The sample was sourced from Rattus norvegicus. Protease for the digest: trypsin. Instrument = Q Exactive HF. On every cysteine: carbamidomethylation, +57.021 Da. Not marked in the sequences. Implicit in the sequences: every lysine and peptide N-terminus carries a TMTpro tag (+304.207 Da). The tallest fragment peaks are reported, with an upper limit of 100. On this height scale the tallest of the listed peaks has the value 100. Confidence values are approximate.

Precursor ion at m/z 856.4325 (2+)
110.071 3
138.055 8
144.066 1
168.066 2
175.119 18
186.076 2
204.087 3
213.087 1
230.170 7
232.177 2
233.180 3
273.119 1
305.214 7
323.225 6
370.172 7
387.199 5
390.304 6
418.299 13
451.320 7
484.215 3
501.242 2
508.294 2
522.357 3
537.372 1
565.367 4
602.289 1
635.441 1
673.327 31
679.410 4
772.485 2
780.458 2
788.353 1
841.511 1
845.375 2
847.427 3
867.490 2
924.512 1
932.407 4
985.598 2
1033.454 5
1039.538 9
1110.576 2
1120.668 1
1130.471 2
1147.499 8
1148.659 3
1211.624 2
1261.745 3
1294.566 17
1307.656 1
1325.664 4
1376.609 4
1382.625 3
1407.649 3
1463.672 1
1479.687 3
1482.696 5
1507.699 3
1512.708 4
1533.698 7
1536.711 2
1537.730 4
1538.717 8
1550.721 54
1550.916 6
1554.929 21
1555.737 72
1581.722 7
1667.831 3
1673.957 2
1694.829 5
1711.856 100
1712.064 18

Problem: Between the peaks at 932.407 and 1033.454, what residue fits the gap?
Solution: The step is 101.047; threonine (T) has residue mass 101.048 and matches it.

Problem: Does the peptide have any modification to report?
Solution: None to report.

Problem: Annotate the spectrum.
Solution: 175.119 [y1]; 273.119 [y2-17]; 305.214 [intact tag]; 370.172 [y3-17]; 387.199 [y3]; 390.304 [a1]; 418.299 [b1]; 484.215 [y4-17]; 501.242 [y4]; 537.372 [a2]; 565.367 [b2]; 602.289 [y5]; 673.327 [y6]; 679.410 [b3]; 780.458 [b4]; 788.353 [y7]; 845.375 [y8]; 847.427 [parent-18^2]; 867.490 [b5]; 924.512 [b6]; 932.407 [y9]; 1033.454 [y10]; 1039.538 [b7]; 1110.576 [b8]; 1130.471 [y11-17]; 1147.499 [y11]; 1211.624 [b9]; 1294.566 [y12]; 1307.656 [b10-18]; 1325.664 [b10]; 1711.856 [parent]

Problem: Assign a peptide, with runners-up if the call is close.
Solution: LFNTSGDATNPDR [0.99]

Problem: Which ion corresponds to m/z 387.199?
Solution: It is y3 at m/z 387.199: the last 3 residues (PDR), charge 1+.

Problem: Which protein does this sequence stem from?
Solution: Ubiquitin carboxyl-terminal hydrolase 12 (Usp12, D0RB01), residues 286 to 298; number of other genes with the same peptide: 2.

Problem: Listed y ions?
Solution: y1, y3, y4, y5, y6, y7, y8, y9, y10, y11 and y12.

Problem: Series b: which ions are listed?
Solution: b1, b2, b3, b4, b5, b6, b7, b8, b9 and b10.